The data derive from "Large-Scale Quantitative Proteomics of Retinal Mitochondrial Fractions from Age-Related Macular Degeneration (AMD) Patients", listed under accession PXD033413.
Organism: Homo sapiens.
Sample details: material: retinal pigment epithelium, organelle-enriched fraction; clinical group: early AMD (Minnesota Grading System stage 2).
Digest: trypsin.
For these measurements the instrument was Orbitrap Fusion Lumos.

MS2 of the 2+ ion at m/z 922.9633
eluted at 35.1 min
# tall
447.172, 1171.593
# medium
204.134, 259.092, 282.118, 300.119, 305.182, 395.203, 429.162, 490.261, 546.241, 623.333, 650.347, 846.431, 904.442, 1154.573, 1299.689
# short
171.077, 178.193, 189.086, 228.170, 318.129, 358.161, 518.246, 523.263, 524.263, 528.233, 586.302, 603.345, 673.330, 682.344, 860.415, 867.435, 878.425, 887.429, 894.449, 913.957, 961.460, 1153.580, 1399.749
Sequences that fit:
* STEEVKPIDENLGQTGK, 99%
Modifications: none; Bond coverage: 11 of 16; Protein match: Acyl-CoA-binding domain-containing protein 5 (ACBD5, Q5T8D3); Organism: Homo sapiens; Residues the ladder does not order: S1-T2, P7-I8, E10-N11, G13-Q14, G16-K17
Fragment annotation: {"1171.593": "y11", "447.172": "b4", "1299.689": "y12", "546.241": "b5", "305.182": "y3", "490.261": "y5", "300.119": "b3-H2O", "259.092": "int EE", "429.162": "b4-H2O", "650.347": "y12²⁺", "846.431": "y8", "1154.573": "y11-NH3", "204.134": "y2", "961.460": "y9", "228.170": "int VK", "518.246": "a5", "358.161": "int EEV", "1153.580": "y11-H2O", "318.129": "b3", "586.302": "y11²⁺", "189.086": "b2", "603.345": "y6", "528.233": "b5-H2O", "682.344": "int PIDENL", "913.957": "p-H2O²⁺", "171.077": "b2-H2O"}